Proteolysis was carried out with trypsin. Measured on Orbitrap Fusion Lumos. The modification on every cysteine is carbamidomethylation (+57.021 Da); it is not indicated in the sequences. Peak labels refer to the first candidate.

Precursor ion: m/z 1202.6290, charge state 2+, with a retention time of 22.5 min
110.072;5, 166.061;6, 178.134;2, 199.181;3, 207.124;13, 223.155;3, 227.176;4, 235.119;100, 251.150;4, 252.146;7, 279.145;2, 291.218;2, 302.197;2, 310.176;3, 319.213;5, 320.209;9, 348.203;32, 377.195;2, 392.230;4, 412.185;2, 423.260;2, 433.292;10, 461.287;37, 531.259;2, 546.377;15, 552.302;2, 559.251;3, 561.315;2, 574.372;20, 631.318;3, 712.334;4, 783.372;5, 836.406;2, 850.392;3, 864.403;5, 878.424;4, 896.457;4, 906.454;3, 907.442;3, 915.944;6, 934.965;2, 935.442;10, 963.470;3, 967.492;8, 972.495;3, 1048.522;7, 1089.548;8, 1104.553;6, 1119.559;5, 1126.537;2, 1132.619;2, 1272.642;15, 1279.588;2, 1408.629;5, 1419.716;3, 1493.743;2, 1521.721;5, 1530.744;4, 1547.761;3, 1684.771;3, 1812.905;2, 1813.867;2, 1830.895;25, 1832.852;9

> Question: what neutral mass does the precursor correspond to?
Neutral mass: 2403.243 Da; formula: (m/z − 1.00728) × 2.

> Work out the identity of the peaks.
310.176 (y2 +YK); 423.260 (y3 +L); 552.302 (y4 +E); 712.334 (y5 +C); 783.372 (y6 +A); 896.457 (y7 +L); 967.492 (y8 +A); 1104.553 (y9 +H); 1272.642 (y11 +PA); 1419.716 (y12 +F); 1547.761 (y13 +Q); 1830.895 (y16 +PAD); 915.944 (y16++); 972.495 (y17++ +I); 1089.548 (y19++ +PH); 227.176 (b2 +LL); 461.287 (b4 +PH); 574.372 (b5 +I); 1132.619 (b10); 1530.744 (y13-NH3); 1813.867 (y16-NH3); 907.442 (y16-NH3++); 199.181 (a2); 433.292 (a4); 546.377 (a5); 348.203 (internal LPH); 377.195 (internal PAHA); 412.185 (internal PADQ); 559.251 (internal PADQF); 561.315 (internal PAHALA); 631.318 (internal PHIPAD); 110.072 (Imm-H)

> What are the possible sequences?
LLPHIPADQFPAHALACELYK
ID confidence: almost certain, 99%

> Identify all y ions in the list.
y2, y3, y4, y5, y6, y7, y8, y9, y11, y12, y13, y16, y17 and y19.